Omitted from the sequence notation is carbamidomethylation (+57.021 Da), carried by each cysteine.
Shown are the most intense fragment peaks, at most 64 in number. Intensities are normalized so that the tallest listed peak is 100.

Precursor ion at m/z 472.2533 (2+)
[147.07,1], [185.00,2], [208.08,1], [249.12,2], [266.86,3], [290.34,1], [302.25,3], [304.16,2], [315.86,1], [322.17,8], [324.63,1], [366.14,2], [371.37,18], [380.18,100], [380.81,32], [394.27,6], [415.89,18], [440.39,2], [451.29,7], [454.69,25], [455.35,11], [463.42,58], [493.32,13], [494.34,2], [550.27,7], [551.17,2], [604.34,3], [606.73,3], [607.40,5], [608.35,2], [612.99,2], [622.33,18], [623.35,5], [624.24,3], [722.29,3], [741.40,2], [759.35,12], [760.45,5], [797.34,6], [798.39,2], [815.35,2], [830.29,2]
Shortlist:
- LAHEVGW[+3.9949]K - 90%
PTMs: oxidation to kynurenine on W7 | Monoisotopic mass: 942.4923 Da | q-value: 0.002 | From protein: Large ribosomal subunit protein uL13 (RPL13A, P40429) | Protein's organism: Homo sapiens | Neutral mass: 942.492 Da
Assigned peaks: y1 at 147.07, b3-H2O at 304.16, b3 at 322.17, y6-H2O(2+) at 371.37, y6(2+) at 380.18, y3 at 394.27, y7(2+) at 415.89, b4 at 451.29, precursor-H2O(2+) at 463.42, y4 at 493.32, y4+i at 494.34, b5 at 550.27, b5+i at 551.17, y5-H2O at 604.34, b6 at 607.40, b6+i at 608.35, y5 at 622.33, y5+i at 623.35, y6-H2O at 741.40, y6 at 759.35, y6+i at 760.45, b7 at 797.34, b7+i at 798.39

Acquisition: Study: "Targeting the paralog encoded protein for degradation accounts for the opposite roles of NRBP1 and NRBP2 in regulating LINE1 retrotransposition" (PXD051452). The sample originates from Homo sapiens. Experimental condition: strain: MCF-7; material: cells; extract: immunoprecipitate, in-gel trypsin digest. For digestion, trypsin was used. Fragment m/z values are accurate only to about 0.5.